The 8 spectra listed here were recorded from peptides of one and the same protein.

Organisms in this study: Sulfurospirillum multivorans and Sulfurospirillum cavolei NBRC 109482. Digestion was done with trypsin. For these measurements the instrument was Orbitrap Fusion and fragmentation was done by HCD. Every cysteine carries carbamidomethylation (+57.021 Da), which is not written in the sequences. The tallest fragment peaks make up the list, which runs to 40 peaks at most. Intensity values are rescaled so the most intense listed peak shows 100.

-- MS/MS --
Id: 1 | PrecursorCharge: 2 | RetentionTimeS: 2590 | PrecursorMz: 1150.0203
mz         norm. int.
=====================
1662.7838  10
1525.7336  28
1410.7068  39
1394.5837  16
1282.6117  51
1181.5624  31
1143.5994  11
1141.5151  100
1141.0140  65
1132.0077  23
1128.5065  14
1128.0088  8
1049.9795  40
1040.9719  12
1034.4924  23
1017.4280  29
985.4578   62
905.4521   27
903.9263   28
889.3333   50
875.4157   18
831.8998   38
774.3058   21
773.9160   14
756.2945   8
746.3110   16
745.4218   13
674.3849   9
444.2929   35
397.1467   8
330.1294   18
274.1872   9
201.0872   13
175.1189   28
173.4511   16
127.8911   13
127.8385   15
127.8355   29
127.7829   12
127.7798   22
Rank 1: AEEYGSHDKTFECATEGIVR (prob. 99%)
Interpreted peaks: 175.12 y1+, 201.09 b2+, 274.19 y2+, 330.13 b3+, 397.15 internal-GSHD, 444.29 y4+, 674.38 y6+, 745.42 y7+, 746.31 a7+, 756.29 b7-H2O+, 774.31 b7+, 831.90 y14++, 875.42 y15++, 889.33 b8+, 903.93 y16++, 905.45 y8+, 985.46 y17++, 1017.43 b9+, 1034.49 y9+, 1040.97 y18-H2O++, 1049.98 y18++, 1141.01 precursor-H2O++, 1141.52 precursor-NH3++, 1181.56 y10+, 1282.61 y11+, 1394.58 b12+, 1410.71 y12+, 1525.73 y13+, 1662.78 y14+

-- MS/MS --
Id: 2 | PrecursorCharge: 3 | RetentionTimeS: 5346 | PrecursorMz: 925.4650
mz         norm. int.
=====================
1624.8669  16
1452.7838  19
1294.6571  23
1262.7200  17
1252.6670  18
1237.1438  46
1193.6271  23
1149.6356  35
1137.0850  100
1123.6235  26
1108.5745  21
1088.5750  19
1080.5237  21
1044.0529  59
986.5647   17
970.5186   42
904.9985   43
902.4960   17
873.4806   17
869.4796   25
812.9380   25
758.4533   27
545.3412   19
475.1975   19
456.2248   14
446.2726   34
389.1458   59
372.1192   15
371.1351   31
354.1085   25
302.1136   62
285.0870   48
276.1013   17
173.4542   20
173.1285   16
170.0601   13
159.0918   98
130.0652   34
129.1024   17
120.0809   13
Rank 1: WDSLGEFMALTASLEHLDNVVGNKK (prob. 99%)
Interpreted peaks: 120.08 immonium F, 129.10 y1-H2O+, 159.09 immonium W, 302.11 b2+, 371.14 b3-H2O+, 389.15 b3+, 446.27 y4+, 545.34 y5+, 758.45 y7+, 812.94 y15++, 869.48 y16++, 873.48 y8+, 905.00 y17++, 970.52 y18++, 986.56 y9+, 1044.05 y19++, 1108.57 y20++, 1123.62 y10+, 1137.09 y21++, 1193.63 y22++, 1237.14 y23++, 1252.67 y11+, 1294.66 y24++, 1452.78 y13+, 1624.87 y15+

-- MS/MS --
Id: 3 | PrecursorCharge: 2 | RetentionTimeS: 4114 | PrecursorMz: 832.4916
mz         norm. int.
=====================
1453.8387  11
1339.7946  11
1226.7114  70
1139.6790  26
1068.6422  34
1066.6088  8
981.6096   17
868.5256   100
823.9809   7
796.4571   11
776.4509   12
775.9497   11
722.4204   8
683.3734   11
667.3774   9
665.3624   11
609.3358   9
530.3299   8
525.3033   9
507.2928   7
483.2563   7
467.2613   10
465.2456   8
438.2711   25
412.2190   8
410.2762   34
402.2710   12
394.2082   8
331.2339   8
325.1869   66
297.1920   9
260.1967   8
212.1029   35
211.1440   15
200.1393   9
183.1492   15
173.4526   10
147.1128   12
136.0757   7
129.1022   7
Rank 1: LPNISASLPQLQAAIK (prob. 99%)
Interpreted peaks: 129.10 y1-H2O+, 147.11 y1+, 183.15 a2+, 211.14 b2+, 212.10 internal-PN, 260.20 y2+, 297.19 a3+, 325.19 b3+, 331.23 y3+, 402.27 y4+, 410.28 a4+, 412.22 internal-PNIS, 438.27 b4+, 467.26 internal-PQLQ, 483.26 internal-PNISA, 507.29 b5-H2O+, 525.30 b5+, 530.33 y5+, 609.34 internal-PQLQAA, 665.36 b7-H2O+, 683.37 b7+, 775.95 y15++, 776.45 y15++ isotope, 796.46 b8+, 823.98 precursor-NH3++, 868.53 y8+, 981.61 y9+, 1068.64 y10+, 1139.68 y11+, 1226.71 y12+, 1339.79 y13+, 1453.84 y14+

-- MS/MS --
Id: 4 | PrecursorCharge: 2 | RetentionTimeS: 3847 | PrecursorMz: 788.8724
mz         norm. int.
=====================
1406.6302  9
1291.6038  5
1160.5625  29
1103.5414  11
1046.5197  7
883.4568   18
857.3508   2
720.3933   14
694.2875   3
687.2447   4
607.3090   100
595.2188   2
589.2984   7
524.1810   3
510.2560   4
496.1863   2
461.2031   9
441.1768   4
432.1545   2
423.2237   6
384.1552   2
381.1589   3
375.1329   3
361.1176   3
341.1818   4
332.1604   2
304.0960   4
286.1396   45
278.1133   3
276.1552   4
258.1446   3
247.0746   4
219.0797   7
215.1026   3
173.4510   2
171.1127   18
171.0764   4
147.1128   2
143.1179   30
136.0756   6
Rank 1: AVDMGGYYIPSFEK (prob. 99%)
Interpreted peaks: 136.08 immonium Y, 143.12 a2+, 147.11 y1+, 171.11 b2+, 215.10 internal-VD, 219.08 internal-DM-CO, 247.07 internal-DM, 258.14 a3+, 276.16 y2+, 278.11 internal-GGY, 286.14 b3+, 304.10 internal-DMG, 332.16 internal-PSF, 361.12 internal-DMGG, 384.16 internal-GYY, 423.22 y3+, 441.18 internal-GGYY, 461.20 internal-PSFE, 510.26 y4+, 589.30 y5-H2O+, 607.31 y5+, 694.29 b7+, 720.39 y6+, 857.35 b8+, 883.46 y7+, 1046.52 y8+, 1103.54 y9+, 1160.56 y10+, 1291.60 y11+, 1406.63 y12+

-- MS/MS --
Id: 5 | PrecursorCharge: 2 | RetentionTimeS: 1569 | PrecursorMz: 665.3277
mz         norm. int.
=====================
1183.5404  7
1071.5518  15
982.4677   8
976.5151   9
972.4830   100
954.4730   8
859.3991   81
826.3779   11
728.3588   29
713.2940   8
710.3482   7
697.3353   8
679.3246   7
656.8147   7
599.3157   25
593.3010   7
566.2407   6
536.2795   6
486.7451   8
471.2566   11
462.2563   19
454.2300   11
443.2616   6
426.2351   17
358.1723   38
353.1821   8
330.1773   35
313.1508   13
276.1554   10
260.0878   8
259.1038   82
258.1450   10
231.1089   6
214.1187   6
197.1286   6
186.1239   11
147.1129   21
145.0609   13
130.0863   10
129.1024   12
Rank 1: SGNVLMEHSVEK (prob. 99%)
Interpreted peaks: 129.10 y1-H2O+, 130.09 y1-NH3+, 145.06 b2+, 147.11 y1+, 186.12 internal-NV-CO, 214.12 internal-NV, 231.11 a3+, 258.15 y2-H2O+, 259.10 b3+, 276.16 y2+, 330.18 a4+, 358.17 b4+, 443.26 a5+, 454.23 b5-NH3+, 462.26 y4+, 471.26 b5+, 486.75 y8++, 536.28 y9++, 593.30 y10++, 599.32 y5+, 656.81 precursor-NH3++, 710.35 y6-H2O+, 728.36 y6+, 859.40 y7+, 954.47 y8-H2O+, 972.48 y8+, 1071.55 y9+, 1183.54 b11+

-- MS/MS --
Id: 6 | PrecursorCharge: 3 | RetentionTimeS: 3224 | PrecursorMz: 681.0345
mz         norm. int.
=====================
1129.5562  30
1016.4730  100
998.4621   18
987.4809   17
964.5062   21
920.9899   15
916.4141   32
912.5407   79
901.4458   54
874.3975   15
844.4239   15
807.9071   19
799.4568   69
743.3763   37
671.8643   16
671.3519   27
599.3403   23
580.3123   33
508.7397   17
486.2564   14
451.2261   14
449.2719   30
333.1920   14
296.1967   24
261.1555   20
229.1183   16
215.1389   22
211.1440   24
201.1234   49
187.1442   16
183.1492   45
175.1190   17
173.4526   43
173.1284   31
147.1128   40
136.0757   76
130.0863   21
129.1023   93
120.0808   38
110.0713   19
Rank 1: LSLLKDEIIDGTYMSSKK (prob. 99%)
Interpreted peaks: 129.10 y1-H2O+, 130.09 y1-NH3+, 136.08 immonium Y, 147.11 y1+, 173.13 a2+, 201.12 b2+, 229.12 internal-ID, 296.20 b3-H2O+, 449.27 y4+, 451.23 y8++, 486.26 internal-LKDE, 508.74 y9++, 580.31 y5+, 599.34 b11++, 743.38 y6+, 799.46 b7+, 807.91 y14++, 844.42 y7+, 901.45 y8+, 912.54 b8+, 920.99 y16++, 964.51 y17++, 998.46 y9-H2O+, 1016.47 y9+, 1129.56 y10+

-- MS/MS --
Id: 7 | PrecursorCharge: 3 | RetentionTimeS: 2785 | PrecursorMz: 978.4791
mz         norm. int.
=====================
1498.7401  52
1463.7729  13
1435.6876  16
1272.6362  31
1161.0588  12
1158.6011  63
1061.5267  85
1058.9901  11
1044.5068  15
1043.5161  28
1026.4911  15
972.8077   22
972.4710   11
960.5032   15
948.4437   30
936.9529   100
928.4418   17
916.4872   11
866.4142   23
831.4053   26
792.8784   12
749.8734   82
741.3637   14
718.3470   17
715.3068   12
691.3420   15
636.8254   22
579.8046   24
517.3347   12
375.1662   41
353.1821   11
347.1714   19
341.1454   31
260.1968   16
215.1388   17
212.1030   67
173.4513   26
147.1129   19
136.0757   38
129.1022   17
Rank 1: ELQDKGYNIPNYPENPTNEAEKEIK (prob. 99%)
Interpreted peaks: 129.10 y1-H2O+, 136.08 immonium Y, 147.11 y1+, 212.10 internal-PN, 215.14 a2+, 260.20 y2+, 341.15 internal-PEN, 353.18 b3-H2O+, 375.17 internal-PNY, 517.33 y4+, 715.31 internal-PNYPEN, 718.35 b12++, 741.36 y13-NH3++, 749.87 y13++, 831.41 b14++, 928.44 b16-NH3++, 936.95 b16++, 948.44 b8+, 960.50 y8+, 972.47 precursor-H2O+++, 972.81 precursor-NH3+++, 1043.52 b9-H2O+, 1061.53 b9+, 1272.64 b11+, 1435.69 b12+, 1498.74 y13+

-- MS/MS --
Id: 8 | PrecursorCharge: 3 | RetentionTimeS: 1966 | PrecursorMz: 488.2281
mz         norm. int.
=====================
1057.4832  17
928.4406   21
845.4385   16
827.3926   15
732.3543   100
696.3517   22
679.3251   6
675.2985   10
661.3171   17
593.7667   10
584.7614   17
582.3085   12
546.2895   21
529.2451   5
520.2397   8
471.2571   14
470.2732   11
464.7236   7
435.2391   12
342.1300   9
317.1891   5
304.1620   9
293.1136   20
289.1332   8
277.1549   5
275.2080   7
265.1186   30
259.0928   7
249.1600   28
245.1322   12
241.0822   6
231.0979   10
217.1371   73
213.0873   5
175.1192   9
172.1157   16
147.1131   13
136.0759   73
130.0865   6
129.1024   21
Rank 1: IYEETMNFCKK (prob. 99%)
Interpreted peaks: 129.10 y1-H2O+, 130.09 y1-NH3+, 136.08 immonium Y, 147.11 y1+, 213.09 internal-ET-H2O, 231.10 internal-ET, 241.08 internal-EE-H2O, 249.16 a2+, 259.09 internal-EE, 265.12 internal-YE-CO, 275.21 y2+, 277.15 b2+, 289.13 internal-CK, 293.11 internal-YE, 435.24 y3+, 464.72 y7++, 520.24 y8-H2O++, 529.25 y8++, 582.31 y4+, 584.76 y9-H2O++, 593.77 y9++, 675.30 y10++, 679.33 y5-NH3+, 696.35 y5+, 827.39 y6+, 928.44 y7+, 1057.48 y8+
Probable second peptide in the scan: MIADIEER, charge 2, m/z 488.74; its peaks: 175.12 y1+, 245.13 b2+, 304.16 y2+, 546.29 y4+, 661.32 y5+, 732.35 y6+, 845.44 y7+

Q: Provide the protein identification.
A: Isocitrate dehydrogenase [NADP] (icd, A0AA86ANI6, Sulfurospirillum multivorans).

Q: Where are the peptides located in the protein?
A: LPNISASLPQLQAAIK (85-100), ELQDKGYNIPNYPENPTNEAEKEIK (101-125), LSLLKDEIIDGTYMSSKK (216-233), IYEETMNFCKK (387-397), AEEYGSHDKTFECATEGIVR (419-438), SGNVLMEHSVEK (444-455), WDSLGEFMALTASLEHLDNVVGNKK (604-628), AVDMGGYYIPSFEK (712-725).

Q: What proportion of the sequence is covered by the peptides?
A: Sequence coverage: 141/745 residues, 19%.